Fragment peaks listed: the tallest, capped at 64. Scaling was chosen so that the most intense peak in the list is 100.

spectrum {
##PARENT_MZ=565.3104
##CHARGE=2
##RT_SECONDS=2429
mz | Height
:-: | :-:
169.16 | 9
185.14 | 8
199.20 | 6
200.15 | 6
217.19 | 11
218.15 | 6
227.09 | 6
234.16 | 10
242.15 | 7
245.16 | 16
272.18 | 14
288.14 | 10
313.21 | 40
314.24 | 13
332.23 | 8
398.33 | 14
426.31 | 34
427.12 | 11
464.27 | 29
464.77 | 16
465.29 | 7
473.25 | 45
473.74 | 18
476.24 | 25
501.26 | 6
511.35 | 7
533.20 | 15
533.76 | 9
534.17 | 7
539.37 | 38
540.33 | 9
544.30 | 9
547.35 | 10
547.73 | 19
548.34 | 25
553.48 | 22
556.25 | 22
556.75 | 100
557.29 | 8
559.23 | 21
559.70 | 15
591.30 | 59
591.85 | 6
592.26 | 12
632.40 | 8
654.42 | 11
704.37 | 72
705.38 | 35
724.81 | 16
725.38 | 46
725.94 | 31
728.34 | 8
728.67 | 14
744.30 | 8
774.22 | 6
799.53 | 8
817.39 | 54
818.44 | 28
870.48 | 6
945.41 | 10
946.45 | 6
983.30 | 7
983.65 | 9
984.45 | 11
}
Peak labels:
- 234.16: y2 +SK
- 476.24: y4 +NQ
- 591.30: y5 +D
- 704.37: y6 +L
- 817.39: y7 +I
- 945.41: y8 +Q
- 473.25: y8^2
- 185.14: b2 +IA
- 313.21: b3 +Q
- 426.31: b4 +I
- 539.37: b5 +L
- 654.42: b6 +D
- 983.65: b9 +NQS
- 217.19: y2-NH3
- 398.33: a4
- 511.35: a5
- 556.75: precursor-H2O^2
- 427.12: b4 iso1
- 540.33: b5 iso1
- 705.38: y6 iso1
- 818.44: y7 iso1
- 946.45: y8 iso1
Peptide matches:
1. IAQILDNQSK: 0.99
Theoretical neutral mass: 1128.6139 Da; Precursor mass error: -6.8 ppm; Matched intensity: 54%; Cleavages seen: 7 of 9; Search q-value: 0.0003; Protein: Uncharacterized protein (AB1Y20_000658, A0AB34K9Q3); Neutral mass: 1128.606 Da; Order taken from the database: I1-A2, N7-Q8

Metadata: Sample source (organism): Prymnesium parvum. Conditions of this sample: strain: 12B1; material: lyophilized cell pellet; extract: tryptic peptides (urea/SDS lysate). The proteins underwent trypsin digestion. Instrument: Orbitrap Fusion (fragmentation by CID). Fragments were measured at unit resolution, so match them within 0.5 m/z.